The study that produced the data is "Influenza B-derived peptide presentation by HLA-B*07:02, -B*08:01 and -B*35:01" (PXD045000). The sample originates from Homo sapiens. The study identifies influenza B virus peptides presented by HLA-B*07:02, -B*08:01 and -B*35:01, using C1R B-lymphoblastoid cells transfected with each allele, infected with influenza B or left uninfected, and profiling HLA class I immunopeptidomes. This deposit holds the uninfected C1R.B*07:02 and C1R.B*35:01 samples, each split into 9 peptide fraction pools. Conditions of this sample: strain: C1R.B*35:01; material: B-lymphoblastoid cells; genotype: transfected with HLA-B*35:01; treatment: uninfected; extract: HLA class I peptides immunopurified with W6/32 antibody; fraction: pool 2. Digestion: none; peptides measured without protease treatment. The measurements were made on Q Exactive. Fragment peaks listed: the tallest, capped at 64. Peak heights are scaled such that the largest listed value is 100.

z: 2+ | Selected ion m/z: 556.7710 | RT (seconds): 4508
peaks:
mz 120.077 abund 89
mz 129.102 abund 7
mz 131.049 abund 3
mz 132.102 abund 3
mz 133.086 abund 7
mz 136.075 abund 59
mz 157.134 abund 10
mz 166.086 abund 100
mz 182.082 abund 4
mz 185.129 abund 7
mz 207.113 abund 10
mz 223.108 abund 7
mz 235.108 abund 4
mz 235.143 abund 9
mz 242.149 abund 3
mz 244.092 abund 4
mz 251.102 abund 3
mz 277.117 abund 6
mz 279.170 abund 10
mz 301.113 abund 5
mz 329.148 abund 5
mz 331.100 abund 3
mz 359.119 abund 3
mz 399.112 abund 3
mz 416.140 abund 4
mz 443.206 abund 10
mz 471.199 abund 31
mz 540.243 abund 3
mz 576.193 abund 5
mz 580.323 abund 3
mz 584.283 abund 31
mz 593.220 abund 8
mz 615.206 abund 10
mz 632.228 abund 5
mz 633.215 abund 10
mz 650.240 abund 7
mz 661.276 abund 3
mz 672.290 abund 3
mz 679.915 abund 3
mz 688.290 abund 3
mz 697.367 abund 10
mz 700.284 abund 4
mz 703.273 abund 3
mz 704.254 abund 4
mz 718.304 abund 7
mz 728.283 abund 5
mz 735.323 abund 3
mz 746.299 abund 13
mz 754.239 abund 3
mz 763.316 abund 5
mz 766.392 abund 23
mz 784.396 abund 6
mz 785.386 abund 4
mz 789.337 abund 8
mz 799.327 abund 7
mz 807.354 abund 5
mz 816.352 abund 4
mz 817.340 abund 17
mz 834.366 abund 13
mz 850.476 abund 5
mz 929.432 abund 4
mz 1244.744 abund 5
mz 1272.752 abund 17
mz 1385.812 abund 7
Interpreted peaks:
- 166.09: y_1
- 207.11: a_2
- 235.11: b_2
- 242.15: int GIA
- 279.17: y_2
- 301.11: int NEG
- 359.12: int DNE
- 416.14: int DNEG
- 576.19: b_5-NH3
- 593.22: b_5
- 632.23: b_6-H2O
- 633.22: b_6-NH3
- 650.24: b_6
- 746.30: b_7-NH3
- 816.35: b_8-H2O
- 817.34: b_8-NH3
- 834.37: b_8
- 929.43: b_9-H2O
Proposed peptide: SFDNEGIAIF 99%
Molecular formula: C51H73N11O17
Calculated mass: 1111.5186 Da
Error: +8.0 ppm
Share of listed intensity explained: 33%
Taxon: Homo sapiens